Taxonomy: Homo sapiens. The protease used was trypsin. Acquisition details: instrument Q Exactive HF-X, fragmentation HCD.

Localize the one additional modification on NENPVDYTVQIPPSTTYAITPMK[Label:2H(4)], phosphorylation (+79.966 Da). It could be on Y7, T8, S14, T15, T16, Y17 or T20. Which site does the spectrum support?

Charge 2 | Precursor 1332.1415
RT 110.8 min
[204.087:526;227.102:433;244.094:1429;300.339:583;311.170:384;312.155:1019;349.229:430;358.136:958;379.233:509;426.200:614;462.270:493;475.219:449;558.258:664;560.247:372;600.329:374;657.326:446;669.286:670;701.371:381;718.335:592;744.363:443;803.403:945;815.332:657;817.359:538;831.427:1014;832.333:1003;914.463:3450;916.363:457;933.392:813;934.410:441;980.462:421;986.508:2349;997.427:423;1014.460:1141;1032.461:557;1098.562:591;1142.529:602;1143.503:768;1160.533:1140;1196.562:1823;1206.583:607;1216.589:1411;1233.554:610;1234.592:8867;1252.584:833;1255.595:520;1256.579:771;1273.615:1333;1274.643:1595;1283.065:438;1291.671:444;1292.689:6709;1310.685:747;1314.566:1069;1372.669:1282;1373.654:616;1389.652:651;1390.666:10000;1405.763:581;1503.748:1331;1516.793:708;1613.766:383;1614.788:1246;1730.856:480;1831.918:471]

T20 carries the modification: NENPVDYTVQIPPSTTYAIT[Phospho]PMK[Label:2H(4)]. A modification at T20 accounts for y4 at 560.247 and y6 at 744.363, whereas one at Y17 does not. The fragment evidence, y4 at 560.247 and y6 at 744.363, agrees with T20 but not with T16. Take y4 at 560.247 and y6 at 744.363: this evidence fits T20 and not T15.

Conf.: 99%
Assigned peaks: b2 244.094, internal NPV 311.170, internal PVD 312.155, b3 358.136, y3 379.233, internal NPVD 426.200, y4-H3PO4 462.270, internal PVDY 475.219, y4 560.247, b6 669.286, y6 744.363, b7-NH3 815.332, b8-NH3 916.363, b8 933.392, b9-H2O 1014.460, b9 1032.461, b10-H2O 1142.529, b10-NH3 1143.503, b10 1160.533, y10 1196.562, b11-H2O 1255.595, b11-NH3 1256.579, b11 1273.615, y12-H3PO4 1292.689, y12-H2O 1372.669, y12-NH3 1373.654, y12 1390.666, y13-H3PO4 1405.763, y13 1503.748, y14-NH3 1614.788, y15 1730.856, y16 1831.918